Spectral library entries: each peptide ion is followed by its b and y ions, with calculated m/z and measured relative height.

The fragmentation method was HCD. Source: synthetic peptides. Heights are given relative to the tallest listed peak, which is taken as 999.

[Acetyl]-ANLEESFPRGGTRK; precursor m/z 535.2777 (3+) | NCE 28
    147.113/10 = y1
    228.098/210 = b2
    341.182/90 = b3
    386.233/80 = y7^2
    459.767/80 = y8^2
    470.225/30 = b4
    503.283/220 = y9^2
    567.804/549 = y10^2
    632.326/999 = y11^2
    688.868/290 = y12^2
    729.360/20 = b13^2
    745.889/110 = y13^2

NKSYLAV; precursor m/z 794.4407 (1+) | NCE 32
    189.123/100 = y2
    243.145/999 = b2
    302.207/70 = y3
    330.177/659 = b3
    493.241/549 = b4
    606.325/699 = b5
    677.362/509 = b6
    680.398/100 = y6

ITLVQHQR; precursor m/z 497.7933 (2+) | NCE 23
    175.119/70 = y1
    215.139/360 = b2
    284.651/10 = y4^2
    303.178/180 = y2
    328.223/140 = b3
    334.185/110 = y5^2
    390.727/999 = y6^2
    427.292/140 = b4
    440.236/320 = y3
    441.251/919 = y7^2
    555.350/60 = b5
    568.295/619 = y4
    667.363/509 = y5
    692.409/110 = b6
    780.448/659 = y6
    820.468/70 = b7
    881.495/140 = y7

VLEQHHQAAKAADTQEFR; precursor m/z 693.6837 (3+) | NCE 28
    213.160/357 = b2
    322.187/357 = y2
    472.241/143 = b8^2
    507.759/285 = b9^2
    533.270/143 = y9^2
    571.807/571 = b10^2
    604.307/143 = y11^2
    607.320/714 = b5
    642.844/285 = b12^2
    668.336/143 = y12^2
    680.336/428 = y5
    700.357/357 = b13^2
    736.866/571 = y13^2
    744.379/143 = b6
    795.363/357 = y6
    805.395/571 = y14^2
    866.400/571 = y7
    869.424/214 = y15^2
    872.437/71 = b7
    879.432/285 = b16^2
    933.946/999 = y16^2
    937.437/785 = y8
    943.474/143 = b8
    990.488/143 = y17^2
    1014.512/214 = b9
    1065.532/143 = y9

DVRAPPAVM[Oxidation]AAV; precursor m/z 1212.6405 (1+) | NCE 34
    215.103/77 = b2
    371.204/922 = b3
    442.241/884 = b4
    506.264/38 = y5
    539.294/38 = b5
    771.407/807 = y8
    806.452/154 = b8
    842.444/77 = y9
    998.545/77 = y10
    1095.562/77 = b11
    1097.614/999 = y11

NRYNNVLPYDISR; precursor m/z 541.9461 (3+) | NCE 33
    175.119/80 = y1
    262.151/10 = y2
    271.151/10 = b2
    331.654/100 = b5^2
    375.235/130 = y3
    375.693/150 = y6^2
    381.188/30 = b6^2
    434.215/10 = b3
    490.262/90 = y4
    548.258/90 = b4
    653.325/100 = y5
    662.300/559 = b5
    750.378/999 = y6
    761.369/380 = b6
    863.462/100 = y7
    874.453/130 = b7

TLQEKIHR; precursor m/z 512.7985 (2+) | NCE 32
    175.119/260 = y1
    215.139/240 = b2
    312.178/230 = y2
    405.733/140 = y6^2
    425.262/230 = y3
    462.275/220 = y7^2
    553.357/350 = y4
    682.399/629 = y5
    810.458/999 = y6

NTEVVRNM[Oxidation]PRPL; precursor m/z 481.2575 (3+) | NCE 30
    132.102/40 = y1
    216.098/170 = b2
    229.155/60 = y2
    315.176/10 = y5^2
    345.140/20 = b3
    450.248/180 = y7^2
    482.309/150 = y4
    499.782/509 = y8^2
    549.316/899 = y9^2
    613.837/999 = y10^2
    664.361/230 = y11^2
    743.387/40 = y6

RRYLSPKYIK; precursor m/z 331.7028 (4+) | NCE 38
    147.113/999 = y1
    157.108/490 = b2^2
    212.134/20 = y3^2
    238.640/599 = b3^2
    260.197/430 = y2
    295.182/500 = b4^2
    313.210/150 = b2
    338.698/829 = b5^2
    355.538/40 = b8^3
    387.224/90 = b6^2
    423.260/140 = y3
    451.272/539 = b7^2
    476.273/90 = b3
    551.355/30 = y4
    589.357/280 = b4
    773.442/60 = b6
    901.537/20 = b7

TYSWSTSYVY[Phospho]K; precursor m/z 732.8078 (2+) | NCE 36
    147.113/130 = y1
    265.118/340 = b2
    352.150/150 = b3
    390.142/999 = y2
    489.211/470 = y3
    652.274/260 = y4
    739.306/250 = y5
    840.354/190 = y6
    927.386/450 = y7
    1113.465/130 = y8
    1200.497/230 = y9

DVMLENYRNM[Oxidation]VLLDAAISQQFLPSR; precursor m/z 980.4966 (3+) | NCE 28
    175.119/70 = y1
    215.103/70 = b2
    262.151/30 = y2
    346.143/110 = b3
    359.204/999 = y3
    459.227/40 = b4
    472.288/240 = y4
    568.264/40 = b9^2
    588.270/50 = b5
    619.356/140 = y5
    641.781/140 = b10^2
    691.316/110 = b11^2
    747.415/120 = y6
    747.858/90 = b12^2
    861.913/80 = b14^2
    865.376/30 = b7
    875.473/140 = y7
    897.432/30 = b15^2
    932.950/50 = b16^2
    962.505/430 = y8
    1075.589/190 = y9
    1146.627/130 = y10
    1217.664/90 = y11
    1234.601/20 = b21^2
    1282.555/40 = b10
    1332.691/110 = y12
    1381.624/70 = b11
    1445.775/60 = y13
    1494.708/90 = b12
    1607.792/40 = b13
    1793.856/20 = b15

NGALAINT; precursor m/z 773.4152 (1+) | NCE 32
    172.072/270 = b2
    234.108/180 = y2
    243.109/999 = b3
    347.193/40 = y3
    356.193/609 = b4
    427.230/699 = b5
    540.314/70 = b6